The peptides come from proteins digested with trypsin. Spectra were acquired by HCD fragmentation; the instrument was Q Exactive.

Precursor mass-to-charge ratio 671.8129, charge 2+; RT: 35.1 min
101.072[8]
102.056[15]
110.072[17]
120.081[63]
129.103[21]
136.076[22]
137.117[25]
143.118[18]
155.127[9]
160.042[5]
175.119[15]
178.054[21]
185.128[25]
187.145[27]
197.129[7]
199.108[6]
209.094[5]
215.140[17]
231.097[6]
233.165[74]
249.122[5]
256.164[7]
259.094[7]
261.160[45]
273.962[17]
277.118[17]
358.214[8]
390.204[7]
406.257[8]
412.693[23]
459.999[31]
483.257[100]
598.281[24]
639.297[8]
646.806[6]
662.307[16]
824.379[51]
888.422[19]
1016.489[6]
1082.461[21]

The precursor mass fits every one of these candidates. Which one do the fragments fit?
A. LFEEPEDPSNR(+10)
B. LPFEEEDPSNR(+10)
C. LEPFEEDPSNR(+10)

Candidate A, LFEEPEDPSNR(+10).

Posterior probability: 0.99
Fragment matches: y1 (185.128), y4 (483.257), y5 (598.281), y7 (824.379), y7(2+) (412.693), y9 (1082.461), b2 (261.160), b3 (390.204), a2 (233.165), int EE-28 (231.097), int FE-28 (249.122), int EE (259.094), int FE (277.118), E immonium (102.056), F immonium (120.081)